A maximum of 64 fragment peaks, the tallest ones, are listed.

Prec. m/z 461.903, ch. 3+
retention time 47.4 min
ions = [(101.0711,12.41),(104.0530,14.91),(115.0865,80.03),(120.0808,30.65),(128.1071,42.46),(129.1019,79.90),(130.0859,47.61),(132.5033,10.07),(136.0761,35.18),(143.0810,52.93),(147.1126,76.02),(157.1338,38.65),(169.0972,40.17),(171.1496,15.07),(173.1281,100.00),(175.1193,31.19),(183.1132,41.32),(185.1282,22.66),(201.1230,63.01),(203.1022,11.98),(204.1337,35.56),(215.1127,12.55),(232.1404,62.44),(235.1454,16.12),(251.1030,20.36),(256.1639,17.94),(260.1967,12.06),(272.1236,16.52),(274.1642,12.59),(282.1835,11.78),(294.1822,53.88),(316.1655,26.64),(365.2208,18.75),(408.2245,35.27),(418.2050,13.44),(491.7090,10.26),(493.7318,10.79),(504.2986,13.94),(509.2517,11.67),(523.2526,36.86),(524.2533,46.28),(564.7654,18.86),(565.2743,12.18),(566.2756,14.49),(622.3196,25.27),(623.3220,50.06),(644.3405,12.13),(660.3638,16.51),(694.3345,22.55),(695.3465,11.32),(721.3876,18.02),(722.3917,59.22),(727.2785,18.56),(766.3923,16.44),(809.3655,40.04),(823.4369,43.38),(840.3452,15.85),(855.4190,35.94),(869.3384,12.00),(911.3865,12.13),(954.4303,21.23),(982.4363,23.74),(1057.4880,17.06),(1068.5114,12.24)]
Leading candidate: AALAAMTGASDAAIK + a sodium ion in place of a proton (+21.982 Da) (site open)
Assignment confidence: 90%
Annotation: [(147.1126, "y1"), (260.1967, "y2"), (855.4190, "y9"), (493.7318, "y10++"), (1057.4880, "y11"), (564.7654, "y12++"), (143.0810, "b2"), (256.1639, "b3"), (982.4363, "b11"), (129.1019, "y1-H2O"), (130.0859, "y1-NH3"), (115.0865, "a2"), (954.4303, "a11"), (104.0530, "immonium M")]

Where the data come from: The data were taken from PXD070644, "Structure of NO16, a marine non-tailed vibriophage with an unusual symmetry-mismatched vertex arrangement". Species listed for the study: Vibrio anguillarum and Elsinorevirus NO16. Recorded for this sample: strain: NO16; material: purified virions; extract: S-Trap trypsin digestion; genome: MH730557. The peptides result from digestion with trypsin. Mass spectrometer: Orbitrap Exploris 240. Fragmentation method: HCD.